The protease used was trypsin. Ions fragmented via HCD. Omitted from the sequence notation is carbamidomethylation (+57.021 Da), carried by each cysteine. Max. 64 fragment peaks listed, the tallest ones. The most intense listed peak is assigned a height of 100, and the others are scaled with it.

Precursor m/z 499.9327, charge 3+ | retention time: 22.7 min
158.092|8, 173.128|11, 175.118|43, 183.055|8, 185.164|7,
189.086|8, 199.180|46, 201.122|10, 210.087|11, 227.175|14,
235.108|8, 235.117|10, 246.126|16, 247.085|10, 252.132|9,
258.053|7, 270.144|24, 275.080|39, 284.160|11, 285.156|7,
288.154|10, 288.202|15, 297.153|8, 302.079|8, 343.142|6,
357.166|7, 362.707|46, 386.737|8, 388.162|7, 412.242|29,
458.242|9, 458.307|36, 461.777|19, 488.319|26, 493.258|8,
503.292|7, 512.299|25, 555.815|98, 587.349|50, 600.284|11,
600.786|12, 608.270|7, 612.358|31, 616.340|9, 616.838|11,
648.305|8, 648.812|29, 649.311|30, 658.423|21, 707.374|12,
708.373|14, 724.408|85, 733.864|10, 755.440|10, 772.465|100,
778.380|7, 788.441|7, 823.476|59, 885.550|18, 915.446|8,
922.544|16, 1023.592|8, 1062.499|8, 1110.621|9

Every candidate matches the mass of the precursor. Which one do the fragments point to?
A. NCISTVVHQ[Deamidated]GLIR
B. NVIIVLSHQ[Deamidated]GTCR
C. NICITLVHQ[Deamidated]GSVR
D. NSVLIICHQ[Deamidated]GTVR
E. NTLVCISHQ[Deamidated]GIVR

Chosen: A (NCISTVVHQ[Deamidated]GLIR). Tally of matched b and y ions: 17 for A, 2 for B, 4 for C, 1 for D and 1 for E.

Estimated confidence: confident
Fragment ions: 555.815 -> y10^2, 724.408 -> y6, 823.476 -> y7, 587.349 -> y5, 362.707 -> y6^2, 199.180 -> internal LI-CO, 175.118 -> y1, 275.080 -> b2, 458.307 -> y4, 612.358 -> y11^2, 412.242 -> y7^2, 512.299 -> y9^2, 270.144 -> internal STV-H2O, 461.777 -> y8^2, 922.544 -> y8, 288.202 -> y2, 227.175 -> internal LI, 173.128 -> internal IS-CO, 247.085 -> a2, 201.122 -> internal IS, 288.154 -> internal STV, 1110.621 -> y10, 1023.592 -> y9, 189.086 -> internal ST, 158.092 -> y1-NH3, 388.162 -> b3, 503.292 -> y9-H2O^2, 258.053 -> b2-NH3